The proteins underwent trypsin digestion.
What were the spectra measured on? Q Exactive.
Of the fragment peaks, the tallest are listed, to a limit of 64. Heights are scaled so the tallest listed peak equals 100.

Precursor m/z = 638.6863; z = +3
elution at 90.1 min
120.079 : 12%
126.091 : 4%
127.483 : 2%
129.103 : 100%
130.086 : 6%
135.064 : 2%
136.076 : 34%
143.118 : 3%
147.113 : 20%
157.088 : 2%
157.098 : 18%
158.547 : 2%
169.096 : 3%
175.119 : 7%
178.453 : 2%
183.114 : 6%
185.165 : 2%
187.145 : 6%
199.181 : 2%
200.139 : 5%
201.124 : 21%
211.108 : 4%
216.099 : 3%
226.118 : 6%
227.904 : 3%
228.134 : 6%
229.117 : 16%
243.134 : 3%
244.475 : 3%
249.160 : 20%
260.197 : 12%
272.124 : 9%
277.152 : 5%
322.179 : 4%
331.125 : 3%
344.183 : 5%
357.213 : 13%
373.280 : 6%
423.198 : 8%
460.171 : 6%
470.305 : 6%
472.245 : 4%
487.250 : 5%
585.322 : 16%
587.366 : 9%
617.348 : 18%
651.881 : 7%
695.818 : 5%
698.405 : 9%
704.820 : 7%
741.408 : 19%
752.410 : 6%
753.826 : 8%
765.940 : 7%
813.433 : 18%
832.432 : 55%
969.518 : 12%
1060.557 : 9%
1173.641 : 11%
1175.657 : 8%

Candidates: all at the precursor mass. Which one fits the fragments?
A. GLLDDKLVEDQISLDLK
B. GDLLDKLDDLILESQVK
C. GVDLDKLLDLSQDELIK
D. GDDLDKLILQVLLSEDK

GVDLDKLLDLSQDELIK, option C. Count of matched b and y ions: 3 for A, 1 for B, 13 for C and 1 for D.

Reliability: very high
Interpreted peaks: a2 129.103, y7 832.432, internal LS 201.124, y1 147.113, b7 741.408, y5 617.348, b2 157.098, internal DL 229.117, b11(2+) 585.322, internal LDK 357.213, b9 969.518, y2 260.197, y10 1173.641, y9 1060.557, b3 272.124, internal LS-18 183.114, y3 373.280, y1-17 130.086, y3(2+) 187.145, internal SQD 331.125, internal EL 243.134, internal SQ 216.099